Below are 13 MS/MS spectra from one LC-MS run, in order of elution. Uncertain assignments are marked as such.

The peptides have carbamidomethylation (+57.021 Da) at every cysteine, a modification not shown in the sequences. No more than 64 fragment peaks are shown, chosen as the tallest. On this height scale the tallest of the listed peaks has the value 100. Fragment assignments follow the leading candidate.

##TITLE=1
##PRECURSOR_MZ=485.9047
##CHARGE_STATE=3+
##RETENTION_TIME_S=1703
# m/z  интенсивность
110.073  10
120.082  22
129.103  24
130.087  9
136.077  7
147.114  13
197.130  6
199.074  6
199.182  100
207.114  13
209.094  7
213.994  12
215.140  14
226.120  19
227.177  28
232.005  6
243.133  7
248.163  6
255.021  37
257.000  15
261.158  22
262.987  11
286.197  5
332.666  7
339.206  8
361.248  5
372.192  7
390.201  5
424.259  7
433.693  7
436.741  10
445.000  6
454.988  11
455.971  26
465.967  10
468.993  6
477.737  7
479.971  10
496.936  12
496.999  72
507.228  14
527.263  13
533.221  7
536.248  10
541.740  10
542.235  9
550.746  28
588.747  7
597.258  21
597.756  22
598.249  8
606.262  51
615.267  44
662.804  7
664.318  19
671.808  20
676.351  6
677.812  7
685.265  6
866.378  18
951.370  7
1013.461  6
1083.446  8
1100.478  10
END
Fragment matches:
147.114 → y1
261.158 → y2
390.201 → y3
527.263 → y4
664.318 → y5
332.666 → y5^2+
866.378 → y7
433.693 → y7^2+
1013.461 → y8
507.228 → y8^2+
1100.478 → y9
550.746 → y9^2+
615.267 → y10^2+
671.808 → y11^2+
227.177 → b2
129.103 → y1-H2O
130.087 → y1-NH3
372.192 → y3-H2O
1083.446 → y9-NH3
541.740 → y9-H2O^2+
542.235 → y9-NH3^2+
606.262 → y10-H2O^2+
662.804 → y11-H2O^2+
199.182 → a2
215.140 → internal LQ[+0.9840]-CO
243.133 → internal LQ[+0.9840]
110.073 → imm. H
120.082 → imm. F
Sequences that fit:
#1 LLQ[+0.9840]SFSDHHENK (confident, 99%)

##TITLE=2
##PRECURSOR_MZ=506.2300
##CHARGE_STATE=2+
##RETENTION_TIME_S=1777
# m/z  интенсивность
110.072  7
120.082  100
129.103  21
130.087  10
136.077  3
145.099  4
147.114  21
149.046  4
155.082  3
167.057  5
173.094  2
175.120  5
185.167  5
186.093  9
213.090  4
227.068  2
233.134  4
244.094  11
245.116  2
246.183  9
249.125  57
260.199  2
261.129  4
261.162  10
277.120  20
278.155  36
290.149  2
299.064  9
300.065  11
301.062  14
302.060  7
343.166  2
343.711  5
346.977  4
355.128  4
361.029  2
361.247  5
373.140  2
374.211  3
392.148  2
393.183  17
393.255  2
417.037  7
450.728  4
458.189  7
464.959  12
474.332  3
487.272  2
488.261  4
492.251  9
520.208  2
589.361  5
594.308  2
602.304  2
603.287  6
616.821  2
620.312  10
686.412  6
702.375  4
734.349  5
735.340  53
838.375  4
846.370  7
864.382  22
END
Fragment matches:
147.114 → y1
278.155 → y2
393.183 → y3
492.251 → y4
620.312 → y5
735.340 → y6
864.382 → y7
277.120 → b2
392.148 → b3
520.208 → b4
129.103 → y1-H2O
130.087 → y1-NH3
261.129 → y2-NH3
602.304 → y5-H2O
603.287 → y5-NH3
846.370 → y7-H2O
249.125 → a2
244.094 → internal N[+0.9840]Q
343.166 → internal N[+0.9840]QV
355.128 → internal EN[+0.9840]Q-H2O
373.140 → internal EN[+0.9840]Q
458.189 → internal N[+0.9840]QVD
120.082 → imm. F
Sequences that fit:
#1 FEN[+0.9840]QVDMK (confident, 99%)

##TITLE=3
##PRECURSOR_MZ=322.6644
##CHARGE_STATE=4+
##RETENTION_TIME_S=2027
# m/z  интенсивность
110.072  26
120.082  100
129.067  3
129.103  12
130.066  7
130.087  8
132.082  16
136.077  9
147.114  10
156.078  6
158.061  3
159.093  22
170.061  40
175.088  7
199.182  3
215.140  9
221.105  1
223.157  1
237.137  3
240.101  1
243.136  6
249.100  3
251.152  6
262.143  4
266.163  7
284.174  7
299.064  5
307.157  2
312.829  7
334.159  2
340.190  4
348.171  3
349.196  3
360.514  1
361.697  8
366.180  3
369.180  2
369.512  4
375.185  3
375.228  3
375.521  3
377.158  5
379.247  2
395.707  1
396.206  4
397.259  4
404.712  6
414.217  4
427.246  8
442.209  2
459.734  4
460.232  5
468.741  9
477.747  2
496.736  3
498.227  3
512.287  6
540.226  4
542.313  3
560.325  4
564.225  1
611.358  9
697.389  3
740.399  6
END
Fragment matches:
147.114 → y1
284.174 → y2
397.259 → y3
560.325 → y4
697.389 → y5
349.196 → y5^2+
477.747 → y7^2+
334.159 → b2
129.103 → y1-H2O
130.087 → y1-NH3
266.163 → y2-H2O
379.247 → y3-H2O
542.313 → y4-H2O
404.712 → y6-NH3^2+
223.157 → internal LH-CO
251.152 → internal LH
414.217 → internal HYL
110.072 → imm. H
120.082 → imm. F
136.077 → imm. Y
159.093 → imm. W
Sequences that fit:
#1 FWQ[+0.9840]QHYLHK (tentative, 50%)
#2 FWQQ[+0.9840]HYLHK (tentative, 50%)
These differ only in where the modification sits.

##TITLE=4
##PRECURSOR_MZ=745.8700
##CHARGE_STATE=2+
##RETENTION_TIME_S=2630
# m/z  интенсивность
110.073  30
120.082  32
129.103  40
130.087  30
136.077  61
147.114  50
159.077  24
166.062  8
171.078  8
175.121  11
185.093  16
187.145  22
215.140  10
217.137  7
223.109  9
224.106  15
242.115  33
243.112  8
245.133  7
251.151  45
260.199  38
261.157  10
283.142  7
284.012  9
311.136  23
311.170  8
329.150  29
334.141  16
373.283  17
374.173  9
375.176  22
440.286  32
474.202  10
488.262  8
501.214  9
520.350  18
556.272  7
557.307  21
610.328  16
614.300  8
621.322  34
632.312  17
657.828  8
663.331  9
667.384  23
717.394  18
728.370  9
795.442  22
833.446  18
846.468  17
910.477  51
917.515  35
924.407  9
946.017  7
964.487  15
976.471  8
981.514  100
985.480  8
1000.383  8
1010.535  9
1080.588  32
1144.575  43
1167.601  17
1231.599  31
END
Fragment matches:
147.114 → y1
260.199 → y2
373.283 → y3
520.350 → y4
667.384 → y5
795.442 → y6
910.477 → y7
981.514 → y8
1144.575 → y9
1231.599 → y10
159.077 → b2
129.103 → y1-H2O
130.087 → y1-NH3
917.515 → y8-CH4SO
964.487 → y8-NH3
657.828 → y11-H2O^2+
242.115 → b3-H2O
329.150 → b4-H2O
120.082 → imm. F
136.077 → imm. Y
Sequences that fit:
#1 GTTSYADQM[+15.9949]FLLK (confident, 99%)

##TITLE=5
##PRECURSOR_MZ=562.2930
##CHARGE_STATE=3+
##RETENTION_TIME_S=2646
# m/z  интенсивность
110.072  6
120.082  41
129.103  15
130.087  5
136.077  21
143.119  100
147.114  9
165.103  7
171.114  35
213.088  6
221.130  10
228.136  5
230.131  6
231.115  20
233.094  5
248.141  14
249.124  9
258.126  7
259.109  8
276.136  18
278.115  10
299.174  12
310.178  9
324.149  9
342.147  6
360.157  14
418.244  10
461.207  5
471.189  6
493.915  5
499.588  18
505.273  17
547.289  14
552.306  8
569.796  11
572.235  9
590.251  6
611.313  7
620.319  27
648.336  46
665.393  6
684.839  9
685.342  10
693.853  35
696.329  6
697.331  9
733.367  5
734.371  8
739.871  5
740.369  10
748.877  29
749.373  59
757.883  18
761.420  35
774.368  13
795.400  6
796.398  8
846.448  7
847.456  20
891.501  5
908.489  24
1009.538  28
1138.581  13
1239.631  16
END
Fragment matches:
147.114 → y1
418.244 → y3
648.336 → y5
761.420 → y6
908.489 → y7
1009.538 → y8
505.273 → y8^2+
569.796 → y9^2+
1239.631 → y10
620.319 → y10^2+
693.853 → y11^2+
757.883 → y12^2+
171.114 → b2
299.174 → b3
547.289 → b5
1138.581 → b10
129.103 → y1-H2O
130.087 → y1-NH3
611.313 → y10-H2O^2+
685.342 → y11-NH3^2+
748.877 → y12-H2O^2+
749.373 → y12-NH3^2+
143.119 → a2
221.130 → internal FT-CO
228.136 → internal VQ
231.115 → internal FT-H2O
248.141 → internal QF-CO
249.124 → internal FT
276.136 → internal QF
120.082 → imm. F
Sequences that fit:
#1 AVQFTETFLTERDK (confident, 99%)

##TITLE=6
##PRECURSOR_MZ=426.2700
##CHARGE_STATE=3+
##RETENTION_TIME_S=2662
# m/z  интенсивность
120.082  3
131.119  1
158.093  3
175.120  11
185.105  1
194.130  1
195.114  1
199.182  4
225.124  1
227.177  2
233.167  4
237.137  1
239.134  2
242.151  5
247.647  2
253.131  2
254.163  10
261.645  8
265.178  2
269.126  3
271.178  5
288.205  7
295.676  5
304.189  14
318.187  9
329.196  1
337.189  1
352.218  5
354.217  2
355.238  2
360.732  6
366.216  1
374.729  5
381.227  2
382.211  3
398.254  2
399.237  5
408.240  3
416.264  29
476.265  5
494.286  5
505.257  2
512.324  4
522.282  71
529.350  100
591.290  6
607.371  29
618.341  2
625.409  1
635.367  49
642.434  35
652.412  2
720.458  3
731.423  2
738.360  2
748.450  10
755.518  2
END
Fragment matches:
175.120 → y1
288.205 → y2
416.264 → y3
529.350 → y4
265.178 → y4^2+
642.434 → y5
755.518 → y6
512.324 → y9^2+
254.163 → b2
408.240 → b4
522.282 → b5
261.645 → b5^2+
635.367 → b6
318.187 → b6^2+
748.450 → b7
374.729 → b7^2+
158.093 → y1-NH3
271.178 → y2-NH3
398.254 → y3-H2O
399.237 → y3-NH3
625.409 → y5-NH3
237.137 → b2-NH3
505.257 → b5-NH3
253.131 → b5-NH3^2+
618.341 → b6-NH3
731.423 → b7-NH3
366.216 → b7-NH3^2+
494.286 → a5
607.371 → a6
720.458 → a7
199.182 → internal IL-CO
227.177 → internal IL
242.151 → internal LQ
269.126 → internal PGN
355.238 → internal LLQ
382.211 → internal PGNI
Sequences that fit:
#1 PRPGNILLQLR (confident, 99%)

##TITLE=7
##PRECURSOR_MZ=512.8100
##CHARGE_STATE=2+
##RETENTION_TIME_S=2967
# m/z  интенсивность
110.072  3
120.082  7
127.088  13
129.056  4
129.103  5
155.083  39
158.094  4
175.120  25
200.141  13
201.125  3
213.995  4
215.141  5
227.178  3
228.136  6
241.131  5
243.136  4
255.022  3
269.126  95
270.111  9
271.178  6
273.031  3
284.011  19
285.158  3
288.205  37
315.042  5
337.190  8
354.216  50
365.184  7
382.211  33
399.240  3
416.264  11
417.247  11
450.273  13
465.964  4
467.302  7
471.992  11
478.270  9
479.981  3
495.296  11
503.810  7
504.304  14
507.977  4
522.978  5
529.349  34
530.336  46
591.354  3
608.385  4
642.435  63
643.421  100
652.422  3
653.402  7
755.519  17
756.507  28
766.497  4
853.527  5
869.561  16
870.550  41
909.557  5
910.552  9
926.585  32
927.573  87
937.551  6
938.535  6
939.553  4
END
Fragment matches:
175.120 → y1
288.205 → y2
417.247 → y3
530.336 → y4
643.421 → y5
756.507 → y6
870.550 → y7
927.573 → y8
155.083 → b2
269.126 → b3
382.211 → b4
495.296 → b5
608.385 → b6
158.094 → y1-NH3
271.178 → y2-NH3
399.240 → y3-H2O
853.527 → y7-NH3
910.552 → y8-NH3
365.184 → b4-NH3
478.270 → b5-NH3
591.354 → b6-NH3
127.088 → a2
241.131 → a3
354.216 → a4
467.302 → a5
503.810 → parent-H2O^2+
504.304 → parent-NH3^2+
200.141 → internal NI-CO
215.141 → internal LQ[+0.9840]-CO
227.178 → internal IL
228.136 → internal NI
243.136 → internal LQ[+0.9840]
285.158 → internal GNI
Sequences that fit:
#1 PGNILLQ[+0.9840]LR (fairly confident, 90%)

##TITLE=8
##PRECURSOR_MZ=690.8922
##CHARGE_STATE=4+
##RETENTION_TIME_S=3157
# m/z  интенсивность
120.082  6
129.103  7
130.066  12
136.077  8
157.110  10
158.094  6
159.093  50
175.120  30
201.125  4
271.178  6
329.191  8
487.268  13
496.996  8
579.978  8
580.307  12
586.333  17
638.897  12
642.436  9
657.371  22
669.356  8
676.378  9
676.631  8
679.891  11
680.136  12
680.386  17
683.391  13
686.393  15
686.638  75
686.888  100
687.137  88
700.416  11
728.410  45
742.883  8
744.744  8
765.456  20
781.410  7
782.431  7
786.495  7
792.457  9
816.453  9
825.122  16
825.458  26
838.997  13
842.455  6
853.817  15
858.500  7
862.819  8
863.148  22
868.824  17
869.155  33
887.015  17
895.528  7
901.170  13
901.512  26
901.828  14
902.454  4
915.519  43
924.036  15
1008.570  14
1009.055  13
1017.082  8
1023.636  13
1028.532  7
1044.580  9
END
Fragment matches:
175.120 → y1
642.436 → y5
1023.636 → y9
638.897 → y11^2+
895.528 → y16^2+
924.036 → y17^2+
1017.082 → y18^2+
792.457 → y22^3+
868.824 → y25^3+
158.094 → b3^2+
487.268 → b5
586.333 → b6
657.371 → b7
329.191 → b7^2+
728.410 → b8
1028.532 → b11
742.883 → b15^2+
579.978 → b17^3+
669.356 → b20^3+
744.744 → b22^3+
782.431 → b23^3+
825.122 → b24^3+
862.819 → b25^3+
157.110 → y1-H2O
271.178 → y2-NH3
765.456 → y14-NH3^2+
858.500 → y15-NH3^2+
887.015 → y16-NH3^2+
915.519 → y17-NH3^2+
1008.570 → y18-NH3^2+
700.416 → a8
686.393 → parent-H2O^4+
686.638 → parent-NH3^4+
201.125 → internal TV
159.093 → imm. W
580.307 → b17^3+ isotope
686.888 → parent-NH3^4+ isotope
687.137 → parent-NH3^4+ 2nd isotope
825.458 → b24^3+ isotope
863.148 → b25^3+ isotope
869.155 → y25^3+ isotope
Sequences that fit:
#1 RSAATVAAWGGWGGRPRPGNILLQLR (confident, 99%)

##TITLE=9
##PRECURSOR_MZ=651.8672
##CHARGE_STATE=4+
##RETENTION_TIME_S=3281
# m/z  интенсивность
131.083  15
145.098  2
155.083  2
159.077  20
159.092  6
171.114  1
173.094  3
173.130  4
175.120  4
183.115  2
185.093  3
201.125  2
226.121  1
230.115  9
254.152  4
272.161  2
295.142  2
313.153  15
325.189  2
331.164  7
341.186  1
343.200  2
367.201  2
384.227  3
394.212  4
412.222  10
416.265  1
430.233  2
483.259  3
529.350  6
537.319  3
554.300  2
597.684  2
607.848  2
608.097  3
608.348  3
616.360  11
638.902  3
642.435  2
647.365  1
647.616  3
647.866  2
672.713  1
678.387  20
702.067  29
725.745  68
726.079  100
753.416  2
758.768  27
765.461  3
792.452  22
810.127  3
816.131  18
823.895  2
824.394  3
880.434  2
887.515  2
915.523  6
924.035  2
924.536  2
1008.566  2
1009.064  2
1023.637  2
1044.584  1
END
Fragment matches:
175.120 → y1
416.265 → y3
529.350 → y4
642.435 → y5
1023.637 → y9
638.902 → y11^2+
924.035 → y17^2+
616.360 → y17^3+
678.387 → y18^3+
702.067 → y19^3+
725.745 → y20^3+
758.768 → y21^3+
792.452 → y22^3+
816.131 → y23^3+
159.077 → b2
230.115 → b3
331.164 → b4
430.233 → b5
765.461 → y14-NH3^2+
915.523 → y17-NH3^2+
1008.566 → y18-NH3^2+
313.153 → b4-H2O
412.222 → b5-H2O
483.259 → b6-H2O
554.300 → b7-H2O
131.083 → a2
647.365 → parent-H2O^4+
647.616 → parent-NH3^4+
145.098 → internal AT-CO
155.083 → internal PG
171.114 → internal VA
173.094 → internal AT
173.130 → internal TV-CO
183.115 → internal TV-H2O
201.125 → internal TV
254.152 → internal ATV-H2O
272.161 → internal ATV
343.200 → internal AATV
159.092 → imm. W
647.866 → parent-NH3^4+ isotope
726.079 → y20^3+ isotope
924.536 → y17^2+ isotope
1009.064 → y18-NH3^2+ isotope
Sequences that fit:
#1 SAATVAAWGGWGGRPRPGNILLQLR (confident, 99%)

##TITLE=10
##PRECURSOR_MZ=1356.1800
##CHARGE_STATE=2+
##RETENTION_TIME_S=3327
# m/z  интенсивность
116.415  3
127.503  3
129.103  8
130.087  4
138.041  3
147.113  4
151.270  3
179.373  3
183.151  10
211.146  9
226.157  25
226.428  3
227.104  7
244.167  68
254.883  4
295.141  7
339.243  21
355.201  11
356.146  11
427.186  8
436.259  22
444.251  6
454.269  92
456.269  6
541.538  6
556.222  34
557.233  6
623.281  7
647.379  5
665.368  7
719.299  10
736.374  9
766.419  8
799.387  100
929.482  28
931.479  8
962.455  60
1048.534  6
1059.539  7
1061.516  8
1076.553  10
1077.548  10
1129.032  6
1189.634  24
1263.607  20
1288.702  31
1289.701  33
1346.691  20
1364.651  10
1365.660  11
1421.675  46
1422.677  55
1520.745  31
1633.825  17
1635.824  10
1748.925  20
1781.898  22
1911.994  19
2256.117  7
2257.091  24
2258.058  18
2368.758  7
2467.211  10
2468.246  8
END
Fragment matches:
147.113 → y1
244.167 → y2
444.251 → y4
799.387 → y7
962.455 → y8
1061.516 → y9
1263.607 → y11
1364.651 → y12
1421.675 → y13
1520.745 → y14
1633.825 → y15
2256.117 → y20
129.103 → y1-H2O
130.087 → y1-NH3
226.157 → y2-H2O
355.201 → y3-H2O
356.146 → internal PEE
427.186 → internal PEEA
736.374 → internal PNTYFI
1365.660 → y12 isotope
1422.677 → y13 isotope
Sequences that fit:
#1 LGK[+42.0106]DPNTYFIVGTAMVYPEEAEPK (tentative, 55%)
#2 [+42.0106]-LGKDPNTYFIVGTAMVYPEEAEPK (tentative, 45%)
These differ only in where the modification sits.

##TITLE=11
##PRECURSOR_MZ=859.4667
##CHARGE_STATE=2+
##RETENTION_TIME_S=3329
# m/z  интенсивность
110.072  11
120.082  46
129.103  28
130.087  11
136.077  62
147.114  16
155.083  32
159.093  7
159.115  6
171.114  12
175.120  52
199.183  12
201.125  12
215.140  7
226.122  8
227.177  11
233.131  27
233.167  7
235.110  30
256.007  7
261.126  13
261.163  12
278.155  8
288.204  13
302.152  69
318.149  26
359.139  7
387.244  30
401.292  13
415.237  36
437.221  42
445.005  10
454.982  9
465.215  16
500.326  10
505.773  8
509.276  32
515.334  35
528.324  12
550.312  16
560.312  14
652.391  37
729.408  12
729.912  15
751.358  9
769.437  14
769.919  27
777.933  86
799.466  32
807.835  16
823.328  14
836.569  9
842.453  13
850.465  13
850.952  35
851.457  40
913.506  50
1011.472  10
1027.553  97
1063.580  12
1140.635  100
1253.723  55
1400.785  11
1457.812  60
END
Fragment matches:
175.120 → y1
288.204 → y2
401.292 → y3
515.334 → y4
652.391 → y5
799.466 → y6
913.506 → y7
1027.553 → y8
1140.635 → y9
1253.723 → y10
1400.785 → y11
1457.812 → y12
729.408 → y12^2+
777.933 → y13^2+
261.126 → b2
318.149 → b3
465.215 → b4
505.773 → y8-NH3^2+
233.131 → a2
437.221 → a4
850.465 → parent-H2O^2+
850.952 → parent-NH3^2+
155.083 → internal PG
199.183 → internal LL-CO
227.177 → internal LL
233.167 → internal FL-CO
261.163 → internal FL
302.152 → internal PGF
415.237 → internal PGFL
528.324 → internal PGFLL
110.072 → imm. H
120.082 → imm. F
136.077 → imm. Y
729.912 → y12^2+ isotope
851.457 → parent-NH3^2+ isotope
Sequences that fit:
#1 YPGFLLNNFHNLLR (confident, 99%)

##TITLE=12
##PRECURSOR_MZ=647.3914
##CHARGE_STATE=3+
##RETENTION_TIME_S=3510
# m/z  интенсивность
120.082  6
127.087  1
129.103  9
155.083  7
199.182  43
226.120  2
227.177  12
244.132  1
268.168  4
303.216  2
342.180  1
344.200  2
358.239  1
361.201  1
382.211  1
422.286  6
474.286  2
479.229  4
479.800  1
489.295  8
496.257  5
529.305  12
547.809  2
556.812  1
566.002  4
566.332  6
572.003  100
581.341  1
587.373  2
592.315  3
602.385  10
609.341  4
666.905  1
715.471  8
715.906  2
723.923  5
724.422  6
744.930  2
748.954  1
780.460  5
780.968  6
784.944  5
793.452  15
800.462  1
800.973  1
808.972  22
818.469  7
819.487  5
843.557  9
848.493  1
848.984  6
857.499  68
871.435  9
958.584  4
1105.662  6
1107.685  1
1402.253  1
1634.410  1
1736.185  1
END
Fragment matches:
303.216 → y2
489.295 → y3
602.385 → y4
715.471 → y5
358.239 → y5^2+
843.557 → y6
422.286 → y6^2+
958.584 → y7
479.800 → y7^2+
1105.662 → y8
666.905 → y10^2+
723.923 → y11^2+
780.460 → y12^2+
808.972 → y13^2+
857.499 → y14^2+
572.003 → y14^3+
227.177 → b2
819.487 → b14^2+
129.103 → y1-H2O
800.462 → y13-NH3^2+
848.493 → y14-H2O^2+
848.984 → y14-NH3^2+
818.469 → b8-NH3
199.182 → a2
127.087 → internal PG-CO
155.083 → internal PG
244.132 → internal DK
268.168 → internal IPG
342.180 → internal LNN
382.211 → internal PGLN
496.257 → internal PGLNN
609.341 → internal PGLNNL
120.082 → imm. F
724.422 → y11^2+ isotope
780.968 → y12^2+ isotope
Sequences that fit:
#1 LIPGLNNLFDKLIWRK (confident, 99%)

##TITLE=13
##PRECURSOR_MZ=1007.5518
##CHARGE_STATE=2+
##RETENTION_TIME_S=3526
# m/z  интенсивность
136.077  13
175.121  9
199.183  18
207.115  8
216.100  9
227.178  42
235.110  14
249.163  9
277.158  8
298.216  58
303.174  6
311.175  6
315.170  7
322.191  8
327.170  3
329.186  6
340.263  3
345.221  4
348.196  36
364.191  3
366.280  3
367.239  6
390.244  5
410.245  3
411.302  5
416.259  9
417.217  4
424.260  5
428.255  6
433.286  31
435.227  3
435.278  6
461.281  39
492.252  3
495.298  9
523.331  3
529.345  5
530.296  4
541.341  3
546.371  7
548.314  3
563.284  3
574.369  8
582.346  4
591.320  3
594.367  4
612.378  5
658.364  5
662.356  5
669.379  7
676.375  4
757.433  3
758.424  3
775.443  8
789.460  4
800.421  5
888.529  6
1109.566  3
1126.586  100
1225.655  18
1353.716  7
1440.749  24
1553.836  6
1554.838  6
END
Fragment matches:
175.121 → y1
322.191 → y2
435.278 → y3
582.346 → y4
669.379 → y5
800.421 → y6
1126.586 → y9
1225.655 → y10
1353.716 → y11
1440.749 → y12
1553.836 → y13
227.178 → b2
298.216 → b3
461.281 → b4
574.369 → b5
789.460 → b7
888.529 → b8
1109.566 → y9-NH3
199.183 → a2
433.286 → a4
546.371 → a5
207.115 → internal AY-CO
216.100 → internal SQ
235.110 → internal AY
249.163 → internal YI-CO
277.158 → internal YI
311.175 → internal ISQ-H2O
315.170 → internal SQV
327.170 → internal PTQ
329.186 → internal ISQ
348.196 → internal LAY
364.191 → internal YIS
428.255 → internal ISQV
435.227 → internal AYIS
492.252 → internal YISQ
136.077 → imm. Y
1554.838 → y13 isotope
Sequences that fit:
#1 LLAYISQVPTQMSFLFR (confident, 99%)

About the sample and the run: The sample derives from Homo sapiens. Proteolysis was carried out with trypsin. Precursors were fragmented using HCD.